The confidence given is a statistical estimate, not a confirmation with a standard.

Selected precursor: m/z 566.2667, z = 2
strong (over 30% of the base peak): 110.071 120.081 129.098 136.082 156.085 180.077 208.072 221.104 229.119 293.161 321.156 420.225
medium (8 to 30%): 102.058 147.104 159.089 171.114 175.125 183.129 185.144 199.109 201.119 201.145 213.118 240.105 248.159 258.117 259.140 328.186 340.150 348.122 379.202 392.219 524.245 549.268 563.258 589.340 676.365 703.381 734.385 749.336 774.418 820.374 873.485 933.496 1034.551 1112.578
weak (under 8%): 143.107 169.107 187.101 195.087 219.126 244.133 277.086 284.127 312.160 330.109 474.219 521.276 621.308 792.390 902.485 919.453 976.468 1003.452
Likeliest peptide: (+26)-HGLNDWAVGH
Reliability: long shot
Precursor neutral mass: 1130.519 Da
Assigned peaks: [(221.104, "b(2)"), (563.258, "b(5)"), (749.336, "b(6)"), (820.374, "b(7)"), (919.453, "b(8)"), (976.468, "b(9)"), (195.087, "y(2)-H2O"), (110.071, "imm(H)"), (159.089, "imm(W)")]

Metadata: Digestion protease: trypsin.